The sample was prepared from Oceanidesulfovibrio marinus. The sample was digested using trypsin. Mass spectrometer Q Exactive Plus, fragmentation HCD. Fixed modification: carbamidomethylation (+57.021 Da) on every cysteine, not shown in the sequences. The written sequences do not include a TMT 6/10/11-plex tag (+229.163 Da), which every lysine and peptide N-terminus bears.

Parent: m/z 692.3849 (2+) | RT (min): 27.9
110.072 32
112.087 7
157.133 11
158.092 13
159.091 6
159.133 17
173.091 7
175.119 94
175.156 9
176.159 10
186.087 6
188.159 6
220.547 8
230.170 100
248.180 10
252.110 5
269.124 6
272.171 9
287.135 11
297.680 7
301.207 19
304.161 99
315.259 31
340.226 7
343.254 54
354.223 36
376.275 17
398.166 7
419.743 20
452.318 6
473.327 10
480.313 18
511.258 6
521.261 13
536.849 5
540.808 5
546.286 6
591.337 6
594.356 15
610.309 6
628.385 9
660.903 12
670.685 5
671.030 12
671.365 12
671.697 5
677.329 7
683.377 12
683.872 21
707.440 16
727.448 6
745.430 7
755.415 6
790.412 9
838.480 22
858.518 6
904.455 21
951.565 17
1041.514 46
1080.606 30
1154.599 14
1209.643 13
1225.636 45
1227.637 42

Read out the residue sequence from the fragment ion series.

Precursor m/z 692.3849 at 2+ works out to 1382.755 Da neutral mass.

y series from the C-terminal end, starting value H2O + H+ (19.018):
y1 175.119: +156.101 = R
y2 304.161: +129.042 = E
y4 546.286: +242.125 = maybe E + L/I; order not shown
y5 677.329: +131.043 = M
y6 790.412: +113.083 = L/I
y7 904.455: +114.043 = N
y8 1041.514: +137.059 = H
Going from the last y ion to the whole peptide (MH+): 342.25 = L/I with the terminal +229.16

b fragments, read from the N-terminus, starting with one proton (1.007):
b1 343.254: +342.247 = L/I with the terminal +229.16
b2 480.313: +137.059 = H
b3 594.356: +114.043 = N
b4 707.440: +113.084 = L/I
b5 838.480: +131.040 = M
b6 951.565: +113.085 = L/I
b7 1080.606: +129.041 = E
b8 1209.643: +129.037 = E
Beyond the last b ion, up to the whole peptide (MH+, less water): 156.11 = R

The peptide that matches is LHNLMIEER, with a calculated mass of 1382.754 Da. Telling L from I takes more than these masses.

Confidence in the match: 99%
Fragment assignments:
y(1)+	175.119
y(2)+	304.161
y(4)+	546.286
y(5)+	677.329
y(6)+	790.412
y(7)+	904.455
y(8)+	1041.514
y(8)++	521.261
b(1)+	343.254
b(2)+	480.313
b(3)+	594.356
b(4)+	707.440
b(4)++	354.223
b(5)+	838.480
b(5)++	419.743
b(6)+	951.565
b(7)+	1080.606
b(7)++	540.808
b(8)+	1209.643
y(1)-NH3+	158.092
y(2)-NH3+	287.135
a(1)+	315.259
a(2)+	452.318
parent-H2O++	683.377
parent-NH3++	683.872
internal-HN	252.110
imm(H)	110.072
imm(R-NH3)	112.087
cleaved tag	230.170